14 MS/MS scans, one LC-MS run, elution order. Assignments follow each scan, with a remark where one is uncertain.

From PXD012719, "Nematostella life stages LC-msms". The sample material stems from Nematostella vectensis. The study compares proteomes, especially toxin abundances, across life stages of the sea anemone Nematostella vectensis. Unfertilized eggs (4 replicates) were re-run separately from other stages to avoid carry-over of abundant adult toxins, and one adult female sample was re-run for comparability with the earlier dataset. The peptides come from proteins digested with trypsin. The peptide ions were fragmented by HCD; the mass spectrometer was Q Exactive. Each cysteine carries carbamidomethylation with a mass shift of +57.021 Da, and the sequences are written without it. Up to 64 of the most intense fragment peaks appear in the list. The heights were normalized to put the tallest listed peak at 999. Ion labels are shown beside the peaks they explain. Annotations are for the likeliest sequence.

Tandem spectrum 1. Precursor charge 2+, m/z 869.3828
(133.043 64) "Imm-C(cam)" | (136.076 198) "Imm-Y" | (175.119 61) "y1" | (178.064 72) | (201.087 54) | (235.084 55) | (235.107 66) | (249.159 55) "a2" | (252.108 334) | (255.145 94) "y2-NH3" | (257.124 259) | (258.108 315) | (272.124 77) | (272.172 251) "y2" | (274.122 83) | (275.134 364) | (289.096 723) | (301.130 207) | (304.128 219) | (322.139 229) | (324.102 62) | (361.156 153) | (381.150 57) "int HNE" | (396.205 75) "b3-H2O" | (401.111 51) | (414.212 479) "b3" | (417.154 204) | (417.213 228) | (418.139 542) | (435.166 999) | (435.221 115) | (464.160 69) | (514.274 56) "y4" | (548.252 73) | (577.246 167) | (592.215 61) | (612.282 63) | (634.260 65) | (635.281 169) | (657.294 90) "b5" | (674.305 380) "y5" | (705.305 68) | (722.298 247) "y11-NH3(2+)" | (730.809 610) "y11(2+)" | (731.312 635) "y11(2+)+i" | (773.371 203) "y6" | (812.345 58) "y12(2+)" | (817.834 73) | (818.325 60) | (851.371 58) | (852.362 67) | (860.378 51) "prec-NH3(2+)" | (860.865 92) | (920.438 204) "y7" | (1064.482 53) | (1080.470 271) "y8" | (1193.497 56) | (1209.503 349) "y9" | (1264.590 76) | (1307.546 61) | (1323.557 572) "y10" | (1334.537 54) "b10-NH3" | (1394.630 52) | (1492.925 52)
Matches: {"LYHNECFVCQNPR as its M+1 isotope": "99%"}
Monoisotopic mass: 1735.7559 Da; Matched intensity: 43%; Cleavages seen: 11 of 12; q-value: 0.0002; Protein's organism: Nematostella vectensis

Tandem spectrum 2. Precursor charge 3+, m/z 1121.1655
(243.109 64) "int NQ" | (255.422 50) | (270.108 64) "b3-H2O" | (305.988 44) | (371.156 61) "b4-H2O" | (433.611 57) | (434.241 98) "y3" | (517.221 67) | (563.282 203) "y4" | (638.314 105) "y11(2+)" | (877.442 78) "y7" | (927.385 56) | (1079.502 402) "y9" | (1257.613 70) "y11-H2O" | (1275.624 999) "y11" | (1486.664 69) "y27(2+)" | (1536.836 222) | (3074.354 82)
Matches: {"DATTNSTNQHPASSQSSNQEPVSDTNVETWK as its M+1 isotope": "50%"}

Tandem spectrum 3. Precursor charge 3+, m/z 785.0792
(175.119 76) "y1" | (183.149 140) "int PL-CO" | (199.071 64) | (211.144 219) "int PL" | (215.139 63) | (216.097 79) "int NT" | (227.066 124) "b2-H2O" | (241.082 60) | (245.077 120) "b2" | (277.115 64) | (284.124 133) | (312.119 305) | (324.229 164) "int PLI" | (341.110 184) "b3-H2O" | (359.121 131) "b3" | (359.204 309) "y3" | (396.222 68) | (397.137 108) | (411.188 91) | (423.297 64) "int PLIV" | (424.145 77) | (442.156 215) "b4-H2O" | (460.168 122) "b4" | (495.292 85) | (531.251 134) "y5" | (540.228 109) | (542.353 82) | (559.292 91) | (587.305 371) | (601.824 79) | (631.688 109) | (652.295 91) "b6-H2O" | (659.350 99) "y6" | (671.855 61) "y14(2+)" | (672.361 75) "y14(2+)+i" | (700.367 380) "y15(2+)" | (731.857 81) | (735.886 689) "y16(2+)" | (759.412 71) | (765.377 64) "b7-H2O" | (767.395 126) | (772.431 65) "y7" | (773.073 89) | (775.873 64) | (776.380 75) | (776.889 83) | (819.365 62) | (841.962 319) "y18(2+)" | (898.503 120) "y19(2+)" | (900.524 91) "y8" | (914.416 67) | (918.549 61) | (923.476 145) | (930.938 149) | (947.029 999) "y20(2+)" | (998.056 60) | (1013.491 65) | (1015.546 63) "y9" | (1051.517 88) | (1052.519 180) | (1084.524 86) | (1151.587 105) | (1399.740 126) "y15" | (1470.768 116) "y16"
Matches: {"EDNTPLIVAGGGGGVDKLKGDSPR as its M+1 isotope": "99%"}
Monoisotopic mass: 2351.2081 Da; Matched intensity: 60%; Cleavages seen: 15 of 23; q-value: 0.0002; Protein's organism: Nematostella vectensis

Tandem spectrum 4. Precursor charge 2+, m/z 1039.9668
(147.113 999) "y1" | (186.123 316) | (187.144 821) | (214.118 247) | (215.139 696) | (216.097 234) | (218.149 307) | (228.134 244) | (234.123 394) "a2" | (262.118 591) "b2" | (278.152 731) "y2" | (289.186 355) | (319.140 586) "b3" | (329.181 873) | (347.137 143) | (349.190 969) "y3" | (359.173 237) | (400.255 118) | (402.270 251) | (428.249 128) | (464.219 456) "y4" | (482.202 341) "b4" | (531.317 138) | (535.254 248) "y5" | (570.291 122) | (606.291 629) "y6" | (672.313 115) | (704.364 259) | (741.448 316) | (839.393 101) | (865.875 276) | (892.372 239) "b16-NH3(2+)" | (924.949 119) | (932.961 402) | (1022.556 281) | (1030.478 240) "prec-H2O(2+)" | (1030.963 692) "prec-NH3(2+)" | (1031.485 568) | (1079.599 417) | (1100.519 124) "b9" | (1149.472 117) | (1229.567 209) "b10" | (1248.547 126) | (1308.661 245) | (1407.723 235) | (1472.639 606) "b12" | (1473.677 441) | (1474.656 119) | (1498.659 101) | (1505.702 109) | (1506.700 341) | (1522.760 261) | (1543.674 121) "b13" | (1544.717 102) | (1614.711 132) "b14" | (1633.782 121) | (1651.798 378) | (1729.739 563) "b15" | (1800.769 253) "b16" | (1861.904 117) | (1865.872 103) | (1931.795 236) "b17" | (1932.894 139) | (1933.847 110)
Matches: {"NFGYVTFRDEQDAADAMK as its M+1 isotope": "99%"}
Monoisotopic mass: 2076.9211 Da; Matched intensity: 45%; Cleavages seen: 11 of 17; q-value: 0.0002

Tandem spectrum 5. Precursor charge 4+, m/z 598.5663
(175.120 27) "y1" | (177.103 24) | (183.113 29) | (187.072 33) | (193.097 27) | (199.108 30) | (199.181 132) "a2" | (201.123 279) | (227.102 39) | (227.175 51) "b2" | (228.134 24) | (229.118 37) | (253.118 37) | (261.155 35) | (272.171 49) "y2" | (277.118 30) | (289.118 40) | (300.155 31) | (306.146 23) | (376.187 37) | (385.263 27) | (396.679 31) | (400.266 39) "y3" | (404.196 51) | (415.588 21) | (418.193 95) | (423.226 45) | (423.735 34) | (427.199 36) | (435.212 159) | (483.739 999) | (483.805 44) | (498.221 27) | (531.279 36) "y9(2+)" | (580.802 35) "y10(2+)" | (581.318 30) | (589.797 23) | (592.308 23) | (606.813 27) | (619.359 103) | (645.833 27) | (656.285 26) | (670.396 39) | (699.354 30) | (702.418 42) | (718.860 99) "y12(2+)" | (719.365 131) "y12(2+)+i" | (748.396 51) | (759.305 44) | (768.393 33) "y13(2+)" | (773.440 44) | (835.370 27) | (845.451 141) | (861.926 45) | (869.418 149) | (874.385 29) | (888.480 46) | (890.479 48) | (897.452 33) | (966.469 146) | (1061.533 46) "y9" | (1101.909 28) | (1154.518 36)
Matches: {"ILVGTNAGEVFEVMATDKDKPR as its M+1 isotope": "90%"}
Monoisotopic mass: 2389.2311 Da; Matched intensity: 16%; Cleavages seen: 8 of 21; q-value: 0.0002; Protein's organism: Nematostella vectensis

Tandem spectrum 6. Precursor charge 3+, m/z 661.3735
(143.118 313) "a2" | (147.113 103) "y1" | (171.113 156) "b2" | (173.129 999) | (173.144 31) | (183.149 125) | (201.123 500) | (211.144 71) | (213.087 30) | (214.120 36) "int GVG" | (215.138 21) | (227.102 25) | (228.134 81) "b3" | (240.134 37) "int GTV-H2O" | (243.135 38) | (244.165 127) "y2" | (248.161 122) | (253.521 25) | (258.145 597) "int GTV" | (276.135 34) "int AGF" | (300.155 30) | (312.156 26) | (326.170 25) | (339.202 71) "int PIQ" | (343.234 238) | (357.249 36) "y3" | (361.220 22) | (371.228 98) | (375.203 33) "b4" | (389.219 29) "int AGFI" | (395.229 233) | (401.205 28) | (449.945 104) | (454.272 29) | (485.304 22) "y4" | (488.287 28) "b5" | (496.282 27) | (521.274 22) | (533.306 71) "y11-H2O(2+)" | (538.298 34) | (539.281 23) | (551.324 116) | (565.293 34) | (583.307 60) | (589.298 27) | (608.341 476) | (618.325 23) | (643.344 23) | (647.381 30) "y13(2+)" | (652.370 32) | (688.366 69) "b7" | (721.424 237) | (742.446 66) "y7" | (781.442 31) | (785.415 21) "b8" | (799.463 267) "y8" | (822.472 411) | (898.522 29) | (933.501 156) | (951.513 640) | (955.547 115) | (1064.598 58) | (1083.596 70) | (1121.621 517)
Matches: {"VAGFIAEPIQGVGGTVQLPK as its M+1 isotope": "98%"}
Monoisotopic mass: 1980.1044 Da; Matched intensity: 27%; Cleavages seen: 12 of 19; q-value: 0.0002; Protein's organism: Nematostella vectensis

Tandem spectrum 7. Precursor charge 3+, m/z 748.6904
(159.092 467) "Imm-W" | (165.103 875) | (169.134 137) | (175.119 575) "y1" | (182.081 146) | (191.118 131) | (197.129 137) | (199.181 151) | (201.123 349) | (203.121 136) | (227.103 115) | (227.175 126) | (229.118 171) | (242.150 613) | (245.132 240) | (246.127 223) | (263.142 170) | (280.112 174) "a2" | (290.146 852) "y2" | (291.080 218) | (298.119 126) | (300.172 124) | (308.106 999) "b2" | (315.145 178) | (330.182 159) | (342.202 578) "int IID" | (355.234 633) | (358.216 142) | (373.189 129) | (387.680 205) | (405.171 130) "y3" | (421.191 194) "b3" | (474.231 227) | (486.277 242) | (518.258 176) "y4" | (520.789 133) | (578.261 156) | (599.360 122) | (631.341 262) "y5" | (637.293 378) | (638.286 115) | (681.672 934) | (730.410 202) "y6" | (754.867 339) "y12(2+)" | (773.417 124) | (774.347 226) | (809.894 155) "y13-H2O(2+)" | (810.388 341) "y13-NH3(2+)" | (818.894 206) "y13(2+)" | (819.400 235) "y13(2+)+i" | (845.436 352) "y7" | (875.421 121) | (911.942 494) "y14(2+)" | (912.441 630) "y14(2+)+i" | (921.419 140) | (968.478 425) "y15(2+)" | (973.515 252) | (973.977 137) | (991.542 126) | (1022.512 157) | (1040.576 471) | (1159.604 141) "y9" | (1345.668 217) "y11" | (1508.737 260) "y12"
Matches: {"FCIWQYGEWKDVIIDDR as its M+1 isotope": "99%"}
Monoisotopic mass: 2242.0517 Da; Matched intensity: 46%; Cleavages seen: 13 of 16; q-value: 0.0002; Protein's organism: Nematostella vectensis

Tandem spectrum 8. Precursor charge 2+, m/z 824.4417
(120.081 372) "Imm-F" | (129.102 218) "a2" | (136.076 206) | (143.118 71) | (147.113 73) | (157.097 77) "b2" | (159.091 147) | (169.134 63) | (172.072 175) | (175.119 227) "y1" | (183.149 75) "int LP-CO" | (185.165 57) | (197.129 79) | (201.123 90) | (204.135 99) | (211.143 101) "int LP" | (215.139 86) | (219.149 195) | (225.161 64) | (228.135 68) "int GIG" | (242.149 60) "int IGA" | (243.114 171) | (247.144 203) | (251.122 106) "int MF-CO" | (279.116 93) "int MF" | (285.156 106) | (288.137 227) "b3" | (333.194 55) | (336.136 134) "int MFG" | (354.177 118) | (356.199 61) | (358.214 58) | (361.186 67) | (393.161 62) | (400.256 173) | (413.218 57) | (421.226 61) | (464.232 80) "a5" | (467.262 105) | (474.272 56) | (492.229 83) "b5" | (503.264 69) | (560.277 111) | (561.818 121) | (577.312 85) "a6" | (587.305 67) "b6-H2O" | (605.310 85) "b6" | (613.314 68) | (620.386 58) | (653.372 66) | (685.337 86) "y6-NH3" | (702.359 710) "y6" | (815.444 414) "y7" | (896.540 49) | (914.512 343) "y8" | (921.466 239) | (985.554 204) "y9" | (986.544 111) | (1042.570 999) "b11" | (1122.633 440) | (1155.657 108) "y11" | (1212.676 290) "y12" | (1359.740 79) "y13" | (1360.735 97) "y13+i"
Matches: {"GVMFGIGAVLPGMLER as its M+1 isotope": "99%"}
Monoisotopic mass: 1645.8684 Da; Matched intensity: 57%; Cleavages seen: 11 of 15; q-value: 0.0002; Protein's organism: Nematostella vectensis

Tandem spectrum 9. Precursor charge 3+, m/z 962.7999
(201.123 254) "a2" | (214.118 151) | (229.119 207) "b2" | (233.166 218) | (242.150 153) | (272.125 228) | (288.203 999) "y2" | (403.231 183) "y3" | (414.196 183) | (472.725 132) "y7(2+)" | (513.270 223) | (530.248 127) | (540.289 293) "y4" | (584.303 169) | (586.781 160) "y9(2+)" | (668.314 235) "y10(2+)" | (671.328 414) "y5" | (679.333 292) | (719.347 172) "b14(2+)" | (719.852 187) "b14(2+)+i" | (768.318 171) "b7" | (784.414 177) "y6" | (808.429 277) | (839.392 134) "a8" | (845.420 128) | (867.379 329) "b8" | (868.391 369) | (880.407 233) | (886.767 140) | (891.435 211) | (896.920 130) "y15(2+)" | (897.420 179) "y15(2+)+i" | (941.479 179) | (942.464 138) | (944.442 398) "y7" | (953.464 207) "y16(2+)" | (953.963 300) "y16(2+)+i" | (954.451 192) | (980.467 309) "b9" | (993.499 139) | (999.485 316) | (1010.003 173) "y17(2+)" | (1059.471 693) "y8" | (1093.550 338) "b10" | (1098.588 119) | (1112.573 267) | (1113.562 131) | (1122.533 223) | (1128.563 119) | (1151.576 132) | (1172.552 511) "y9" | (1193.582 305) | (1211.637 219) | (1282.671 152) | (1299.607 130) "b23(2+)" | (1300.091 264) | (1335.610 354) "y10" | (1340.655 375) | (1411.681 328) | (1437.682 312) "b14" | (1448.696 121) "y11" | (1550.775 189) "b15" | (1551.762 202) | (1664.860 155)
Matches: {"VEESGEHVILGTGELYLDCIMHDLR as its M+1 isotope": "99%"}
Monoisotopic mass: 2884.3735 Da; Matched intensity: 54%; Cleavages seen: 15 of 24; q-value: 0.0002; Protein's organism: Nematostella vectensis

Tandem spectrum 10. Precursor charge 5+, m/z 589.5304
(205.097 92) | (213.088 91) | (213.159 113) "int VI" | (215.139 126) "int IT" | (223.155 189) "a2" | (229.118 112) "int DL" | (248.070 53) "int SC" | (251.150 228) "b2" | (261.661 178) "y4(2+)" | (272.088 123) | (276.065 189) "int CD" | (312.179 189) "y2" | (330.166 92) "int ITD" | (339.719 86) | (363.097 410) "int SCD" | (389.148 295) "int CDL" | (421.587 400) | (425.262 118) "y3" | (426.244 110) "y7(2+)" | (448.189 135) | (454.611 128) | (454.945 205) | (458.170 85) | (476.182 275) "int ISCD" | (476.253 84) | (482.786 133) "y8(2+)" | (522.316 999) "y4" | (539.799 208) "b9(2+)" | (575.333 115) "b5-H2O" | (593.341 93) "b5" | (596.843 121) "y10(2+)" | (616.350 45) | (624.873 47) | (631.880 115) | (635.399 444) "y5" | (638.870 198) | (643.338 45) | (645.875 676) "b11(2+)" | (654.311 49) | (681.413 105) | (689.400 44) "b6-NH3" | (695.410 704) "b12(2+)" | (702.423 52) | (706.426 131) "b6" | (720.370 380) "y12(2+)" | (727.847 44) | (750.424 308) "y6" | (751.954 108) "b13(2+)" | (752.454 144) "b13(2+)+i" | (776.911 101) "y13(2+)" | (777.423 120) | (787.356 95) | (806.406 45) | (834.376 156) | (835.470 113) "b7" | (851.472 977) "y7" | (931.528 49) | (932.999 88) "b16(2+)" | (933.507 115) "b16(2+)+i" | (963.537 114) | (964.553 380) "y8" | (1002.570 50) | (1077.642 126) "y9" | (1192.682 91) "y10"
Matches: {"HIKDVIEKDVIVISCDLITDLPLHR as its M+2 isotope": "99%"}
Monoisotopic mass: 2940.6107 Da; Matched intensity: 77%; Cleavages seen: 17 of 24; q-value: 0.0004; Protein's organism: Nematostella vectensis

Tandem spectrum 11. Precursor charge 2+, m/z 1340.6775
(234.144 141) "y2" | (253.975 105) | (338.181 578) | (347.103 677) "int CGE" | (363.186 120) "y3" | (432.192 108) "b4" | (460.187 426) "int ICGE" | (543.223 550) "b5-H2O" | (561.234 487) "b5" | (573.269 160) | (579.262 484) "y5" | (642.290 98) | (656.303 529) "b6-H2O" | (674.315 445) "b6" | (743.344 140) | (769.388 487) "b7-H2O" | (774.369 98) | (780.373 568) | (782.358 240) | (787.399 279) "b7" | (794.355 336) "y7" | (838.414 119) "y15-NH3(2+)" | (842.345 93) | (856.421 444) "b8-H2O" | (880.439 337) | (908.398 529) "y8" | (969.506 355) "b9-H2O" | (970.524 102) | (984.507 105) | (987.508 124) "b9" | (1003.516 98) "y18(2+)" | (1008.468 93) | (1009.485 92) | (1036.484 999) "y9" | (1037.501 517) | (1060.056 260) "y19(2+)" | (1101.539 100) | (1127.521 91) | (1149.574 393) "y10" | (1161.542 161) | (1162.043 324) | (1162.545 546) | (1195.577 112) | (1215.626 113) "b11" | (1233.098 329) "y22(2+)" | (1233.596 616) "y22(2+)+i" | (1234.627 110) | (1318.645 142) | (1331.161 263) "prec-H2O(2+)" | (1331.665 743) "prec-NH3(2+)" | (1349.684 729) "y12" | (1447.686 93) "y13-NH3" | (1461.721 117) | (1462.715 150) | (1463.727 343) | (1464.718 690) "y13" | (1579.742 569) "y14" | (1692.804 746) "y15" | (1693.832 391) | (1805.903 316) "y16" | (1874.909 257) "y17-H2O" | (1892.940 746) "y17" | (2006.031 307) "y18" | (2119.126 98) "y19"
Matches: {"TICGEILSLLDDSLIKNSQSEESK as its M+1 isotope": "99%"}
Monoisotopic mass: 2678.3320 Da; Matched intensity: 72%; Cleavages seen: 17 of 23; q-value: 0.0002; Protein's organism: Nematostella vectensis

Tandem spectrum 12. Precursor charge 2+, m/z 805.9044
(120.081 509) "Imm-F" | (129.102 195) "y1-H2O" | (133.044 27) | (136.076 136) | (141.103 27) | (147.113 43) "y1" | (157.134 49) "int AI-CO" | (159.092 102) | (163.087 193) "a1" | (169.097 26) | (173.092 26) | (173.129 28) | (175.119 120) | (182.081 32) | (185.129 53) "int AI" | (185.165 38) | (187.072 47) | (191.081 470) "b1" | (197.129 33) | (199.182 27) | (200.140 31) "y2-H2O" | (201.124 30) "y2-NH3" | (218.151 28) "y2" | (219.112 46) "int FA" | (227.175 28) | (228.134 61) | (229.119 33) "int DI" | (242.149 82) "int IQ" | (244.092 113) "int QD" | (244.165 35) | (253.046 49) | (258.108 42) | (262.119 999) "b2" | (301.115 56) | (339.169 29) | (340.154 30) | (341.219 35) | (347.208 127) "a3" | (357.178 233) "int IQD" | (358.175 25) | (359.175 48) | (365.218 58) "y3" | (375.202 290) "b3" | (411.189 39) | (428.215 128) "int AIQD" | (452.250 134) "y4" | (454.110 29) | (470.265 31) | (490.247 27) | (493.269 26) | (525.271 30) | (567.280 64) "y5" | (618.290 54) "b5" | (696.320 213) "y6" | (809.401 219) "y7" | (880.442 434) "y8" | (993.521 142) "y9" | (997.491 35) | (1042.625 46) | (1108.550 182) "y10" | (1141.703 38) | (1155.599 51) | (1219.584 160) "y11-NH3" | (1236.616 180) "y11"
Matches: {"(carb)-FAIQDIAIEDSFAK": "90%"}
Monoisotopic mass: 1609.7988 Da; Matched intensity: 79%; Cleavages seen: 13 of 13; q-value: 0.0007; Protein's organism: Nematostella vectensis

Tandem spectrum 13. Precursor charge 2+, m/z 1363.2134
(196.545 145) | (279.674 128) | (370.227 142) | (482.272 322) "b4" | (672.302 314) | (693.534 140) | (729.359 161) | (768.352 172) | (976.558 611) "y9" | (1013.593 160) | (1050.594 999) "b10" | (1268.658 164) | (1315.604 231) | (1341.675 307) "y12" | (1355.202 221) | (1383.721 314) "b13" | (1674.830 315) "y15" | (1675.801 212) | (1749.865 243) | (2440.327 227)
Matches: {"IRPDAVALVDAFDYSDFVLNSALGR as its M+1 isotope": "60%"}

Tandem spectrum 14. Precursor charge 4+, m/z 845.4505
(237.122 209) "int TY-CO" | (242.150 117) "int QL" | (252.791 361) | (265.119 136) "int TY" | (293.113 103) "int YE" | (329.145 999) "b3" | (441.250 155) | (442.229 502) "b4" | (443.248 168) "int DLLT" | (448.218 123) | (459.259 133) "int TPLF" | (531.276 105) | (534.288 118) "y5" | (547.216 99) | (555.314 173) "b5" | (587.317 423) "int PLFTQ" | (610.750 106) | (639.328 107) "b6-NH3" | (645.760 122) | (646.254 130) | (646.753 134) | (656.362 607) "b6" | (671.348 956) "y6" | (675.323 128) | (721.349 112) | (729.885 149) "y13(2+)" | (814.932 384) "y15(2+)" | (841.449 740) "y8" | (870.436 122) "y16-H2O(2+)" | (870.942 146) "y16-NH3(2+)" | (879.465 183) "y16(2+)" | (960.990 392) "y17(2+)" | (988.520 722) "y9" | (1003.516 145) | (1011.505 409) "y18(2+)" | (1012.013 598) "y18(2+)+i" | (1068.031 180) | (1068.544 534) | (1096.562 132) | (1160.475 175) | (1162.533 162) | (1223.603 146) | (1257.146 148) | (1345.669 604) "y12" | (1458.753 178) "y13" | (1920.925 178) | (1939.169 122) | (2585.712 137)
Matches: {"NVDLLTPLFTQLTYEGLIDELFGIHNTTAK as its M+2 isotope": "90%"}
Monoisotopic mass: 3375.7602 Da; Matched intensity: 72%; Cleavages seen: 14 of 29; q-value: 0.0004